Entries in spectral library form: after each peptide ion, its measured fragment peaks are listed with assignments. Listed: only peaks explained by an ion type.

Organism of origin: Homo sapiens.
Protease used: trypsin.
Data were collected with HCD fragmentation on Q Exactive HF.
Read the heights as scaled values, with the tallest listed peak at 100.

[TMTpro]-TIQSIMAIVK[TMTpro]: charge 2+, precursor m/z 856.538
305.214(80.4) = tag ion
378.267(9.1) = a1
403.202(10.5) = internal SIMA
406.262(69.2) = b1
451.320(100.0) = y1
491.352(9.2) = a2
519.346(42.5) = b2
550.389(69.6) = y2
647.404(52.3) = b3
663.473(30.5) = y3
716.424(21.5) = b4-H2O
734.436(60.2) = b4
734.509(31.4) = y4
819.528(17.8) = a5
829.512(26.5) = b5-H2O
847.524(56.6) = b5
865.555(45.6) = y5
1049.600(80.9) = b7
1065.662(12.4) = y7
1162.684(46.3) = b8
1193.719(11.2) = y8
1261.750(22.8) = b9
1306.813(8.6) = y9
Estimated confidence: 99%